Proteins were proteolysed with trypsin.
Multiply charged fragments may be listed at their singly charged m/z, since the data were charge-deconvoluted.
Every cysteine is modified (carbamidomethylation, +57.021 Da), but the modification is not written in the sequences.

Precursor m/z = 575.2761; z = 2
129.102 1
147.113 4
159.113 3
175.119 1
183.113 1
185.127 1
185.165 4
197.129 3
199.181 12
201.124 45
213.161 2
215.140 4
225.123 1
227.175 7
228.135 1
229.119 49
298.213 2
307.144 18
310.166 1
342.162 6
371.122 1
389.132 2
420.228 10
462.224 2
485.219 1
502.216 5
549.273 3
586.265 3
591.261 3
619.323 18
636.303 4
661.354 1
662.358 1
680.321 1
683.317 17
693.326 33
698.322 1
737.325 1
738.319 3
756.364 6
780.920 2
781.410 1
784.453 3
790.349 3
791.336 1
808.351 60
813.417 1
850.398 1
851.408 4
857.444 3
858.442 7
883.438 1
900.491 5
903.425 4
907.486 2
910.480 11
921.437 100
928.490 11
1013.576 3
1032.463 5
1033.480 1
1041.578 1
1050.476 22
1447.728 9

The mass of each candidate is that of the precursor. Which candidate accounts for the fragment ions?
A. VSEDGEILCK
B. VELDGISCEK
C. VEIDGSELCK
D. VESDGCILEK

Chosen: C (VEIDGSELCK). b and y ions matched: 5 for A, 7 for B, 10 for C and 5 for D.

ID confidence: 0.99
Labelled peaks: 147.113 (y1), 307.144 (y2), 420.228 (y3), 549.273 (y4), 636.303 (y5), 693.326 (y6), 808.351 (y7), 921.437 (y8), 1050.476 (y9), 229.119 (b2), 129.102 (y1-H2O), 790.349 (y7-H2O), 903.425 (y8-H2O), 1032.463 (y9-H2O), 201.124 (a2), 389.132 (internal DGSE)